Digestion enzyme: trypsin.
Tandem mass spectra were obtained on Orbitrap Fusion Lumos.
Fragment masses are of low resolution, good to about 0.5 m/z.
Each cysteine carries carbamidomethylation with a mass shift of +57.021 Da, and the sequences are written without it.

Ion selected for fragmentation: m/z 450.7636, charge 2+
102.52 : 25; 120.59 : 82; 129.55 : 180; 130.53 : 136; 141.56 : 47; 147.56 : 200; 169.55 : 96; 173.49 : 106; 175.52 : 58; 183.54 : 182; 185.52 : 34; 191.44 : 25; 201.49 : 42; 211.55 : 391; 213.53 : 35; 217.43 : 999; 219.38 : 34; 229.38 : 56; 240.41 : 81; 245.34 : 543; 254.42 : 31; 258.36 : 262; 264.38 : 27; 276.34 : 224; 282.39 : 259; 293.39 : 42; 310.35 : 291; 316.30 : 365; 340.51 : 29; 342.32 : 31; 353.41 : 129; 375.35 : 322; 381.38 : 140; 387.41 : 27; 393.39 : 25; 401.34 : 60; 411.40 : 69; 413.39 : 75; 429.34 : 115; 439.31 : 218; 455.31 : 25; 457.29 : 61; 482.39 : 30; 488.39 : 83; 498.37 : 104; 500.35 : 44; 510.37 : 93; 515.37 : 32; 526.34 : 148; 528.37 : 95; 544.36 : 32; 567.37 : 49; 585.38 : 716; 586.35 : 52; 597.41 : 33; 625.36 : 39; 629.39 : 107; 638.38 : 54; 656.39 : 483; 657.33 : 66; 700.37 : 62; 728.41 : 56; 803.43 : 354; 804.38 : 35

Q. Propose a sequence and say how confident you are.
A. PFAPLVEK
Certainty: 99%

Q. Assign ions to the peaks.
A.
276.34,y2
375.35,y3
488.39,y4
585.38,y5
293.39,y5++
656.39,y6
803.43,y7
245.34,b2
316.30,b3
413.39,b4
526.34,b5
625.36,b6
567.37,y5-H2O
217.43,a2
586.35,y5 M+1
657.33,y6 M+1
804.38,y7 M+1